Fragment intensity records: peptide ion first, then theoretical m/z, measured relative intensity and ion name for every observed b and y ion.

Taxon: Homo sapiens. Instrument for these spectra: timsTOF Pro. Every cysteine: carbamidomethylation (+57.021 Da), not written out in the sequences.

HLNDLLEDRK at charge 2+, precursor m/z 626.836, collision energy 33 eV
251.15	100 "b2"
303.21	53 "y2"
365.19	26 "b3"
418.24	29 "y3"
480.22	51 "b4"
547.28	64 "y4"
593.30	18 "b5"
660.37	76 "y5"
706.39	25 "b6"
773.45	52 "y6"
835.43	36 "b7"
888.48	38 "y7"
950.46	31 "b8"
1002.52	68 "y8"
1115.61	48 "y9"

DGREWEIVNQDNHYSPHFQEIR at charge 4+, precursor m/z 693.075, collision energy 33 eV
288.20	45 "y2"
322.64	68 "b5++"
329.16	37 "b3"
387.16	50 "b6++"
415.22	40 "y6++"
417.25	65 "y3"
443.71	47 "b7++"
458.20	15 "b4"
463.75	47 "y7++"
493.24	26 "b8++"
545.30	70 "y4"
588.79	42 "y9++"
614.29	52 "b10++"
644.28	67 "b5"
657.32	54 "y10++"
692.37	44 "y5"
714.34	29 "y11++"
771.86	35 "y12++"
773.32	71 "b6"
797.36	44 "b13++"
829.43	38 "y6"
835.89	29 "y13++"
886.41	74 "b7"
892.91	100 "y14++"
922.40	68 "b15++"
926.48	35 "y7"
942.44	17 "y15++"
970.93	34 "b16++"
985.47	47 "b8"
998.98	36 "y16++"
1013.52	26 "y8"
1039.46	29 "b17++"
1176.58	6 "y9"
1342.60	32 "b11"

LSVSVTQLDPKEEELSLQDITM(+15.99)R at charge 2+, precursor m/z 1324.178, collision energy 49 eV
423.20	55 "y3"
536.29	67 "y4"
779.37	34 "y6"
828.48	16 "b8"
892.46	81 "y7"
943.51	77 "b9"
979.49	100 "y8"
1704.85	48 "y14"

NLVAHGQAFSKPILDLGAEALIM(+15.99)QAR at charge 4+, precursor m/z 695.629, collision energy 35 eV
228.13	23 "b2"
317.67	37 "y5++"
327.20	52 "b3"
374.21	52 "y6++"
374.21	20 "y3"
398.24	28 "b4"
409.73	17 "y7++"
469.75	27 "b9++"
474.25	19 "y8++"
513.26	17 "b10++"
521.25	85 "y4"
535.30	36 "b5"
538.28	19 "y10++"
592.32	24 "b6"
634.33	100 "y5"
652.34	11 "y12++"
682.38	20 "b13++"
720.38	27 "b7"
738.92	36 "b14++"
747.42	26 "y6"
791.42	15 "b8"
796.43	45 "b15++"
818.46	24 "y7"
852.98	18 "b16++"
881.49	10 "b17++"
917.00	24 "b18++"
938.48	20 "b9"
947.50	4 "y8"
981.53	15 "b19++"
1017.04	16 "b20++"
1025.52	10 "b10"

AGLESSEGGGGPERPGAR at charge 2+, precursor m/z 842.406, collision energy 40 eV
246.16	82 "y2"
371.19	14 "b4"
400.23	62 "y4"
545.26	44 "b6"
556.33	100 "y5"
674.30	77 "b7"
782.43	100 "y7"
845.36	14 "b10"
953.49	35 "y10"

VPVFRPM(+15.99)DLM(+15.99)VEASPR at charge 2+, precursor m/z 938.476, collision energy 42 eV
272.17	51 "y2"
430.24	38 "y4"
443.27	58 "b4"
599.37	74 "b5"
658.35	100 "y6"
918.47	62 "y8"
958.48	54 "b8"
1433.69	35 "y12"

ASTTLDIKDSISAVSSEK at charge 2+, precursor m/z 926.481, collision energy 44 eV
361.17	25 "b4"
363.19	52 "y3"
450.22	96 "y4"
474.26	32 "b5"
549.29	85 "y5"
589.28	100 "b6"
620.32	65 "y6"
702.37	56 "b7"
707.36	49 "y7"
820.44	39 "y8"
907.47	22 "y9"
945.49	53 "b9"
1022.50	34 "y10"
1032.52	38 "b10"
1145.60	25 "b11"
1150.59	45 "y11"
1232.64	22 "b12"
1263.68	10 "y12"
1303.67	39 "b13"
1378.71	11 "y13"

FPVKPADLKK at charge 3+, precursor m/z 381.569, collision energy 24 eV
194.65	61 "y3++"
275.21	44 "y2"
336.21	83 "y6++"
344.20	78 "b3"
388.29	70 "y3"
400.26	57 "y7++"
449.79	59 "y8++"
472.29	37 "b4"
498.32	41 "y9++"
503.32	82 "y4"
574.36	39 "y5"
671.41	100 "y6"
799.50	69 "y7"
898.57	24 "y8"

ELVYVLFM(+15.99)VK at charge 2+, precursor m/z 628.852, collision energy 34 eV
243.13	100 "b2"
393.22	39 "y3"
505.27	47 "b4"
540.29	60 "y4"
653.37	51 "y5"
752.44	25 "y6"
915.50	74 "y7"

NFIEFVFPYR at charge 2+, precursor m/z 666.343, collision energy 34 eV
262.12	42 "b2"
338.18	13 "y2"
375.20	62 "b3"
435.24	64 "y3"
504.25	18 "b4"
582.30	100 "y4"
651.31	14 "b5"
681.37	64 "y5"
750.38	6 "b6"
828.44	67 "y6"
897.45	2 "b7"
957.48	88 "y7"
994.50	1 "b8"
1070.57	29 "y8"
1217.64	7 "y9"